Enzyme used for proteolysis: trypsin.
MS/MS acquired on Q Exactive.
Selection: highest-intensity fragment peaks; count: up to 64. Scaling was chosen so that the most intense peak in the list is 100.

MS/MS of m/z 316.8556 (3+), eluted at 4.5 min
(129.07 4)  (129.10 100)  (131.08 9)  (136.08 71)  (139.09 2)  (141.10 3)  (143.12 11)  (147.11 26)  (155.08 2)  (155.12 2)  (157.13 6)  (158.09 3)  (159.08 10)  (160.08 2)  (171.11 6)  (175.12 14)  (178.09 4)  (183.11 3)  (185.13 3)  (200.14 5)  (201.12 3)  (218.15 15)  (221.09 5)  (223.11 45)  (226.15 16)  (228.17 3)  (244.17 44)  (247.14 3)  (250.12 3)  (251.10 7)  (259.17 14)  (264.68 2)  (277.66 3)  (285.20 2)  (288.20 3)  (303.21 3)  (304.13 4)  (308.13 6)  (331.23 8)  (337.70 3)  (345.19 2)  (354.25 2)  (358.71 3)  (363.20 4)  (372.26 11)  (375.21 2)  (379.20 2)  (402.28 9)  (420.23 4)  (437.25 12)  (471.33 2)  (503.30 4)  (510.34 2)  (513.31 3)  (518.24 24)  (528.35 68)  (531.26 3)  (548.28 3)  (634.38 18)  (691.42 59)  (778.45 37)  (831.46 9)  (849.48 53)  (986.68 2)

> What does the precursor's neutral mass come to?
The neutral mass is 947.545 Da, from (m/z − 1.00728) × 3.

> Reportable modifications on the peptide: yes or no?
No reportable modification.

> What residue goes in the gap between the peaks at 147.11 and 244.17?
Gap of 97.06 observed, consistent with residue mass 97.05 for proline (P).

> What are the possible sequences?
- VASYGVKPK (near certain, 99%)

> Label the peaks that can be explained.
129.10 y1-H2O, 136.08 imm(Y), 528.35 y5, 691.42 y6, 849.48 y8, 223.11 int SY-CO, 244.17 y2, 778.45 y7, 147.11 y1, 226.15 y2-H2O, 143.12 a2, 372.26 y3, 159.08 int AS, 131.08 int AS-CO, 251.10 int SY, 308.13 int SYG, 171.11 b2, 221.09 int YG, 337.70 y6-NH3++, 228.17 int VK, 471.33 y4, 264.68 y5++, 354.25 y3-H2O

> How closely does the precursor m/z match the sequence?
The deviation from the calculated m/z of 316.8553 is +1.0 ppm.

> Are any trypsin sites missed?
Zero missed sites.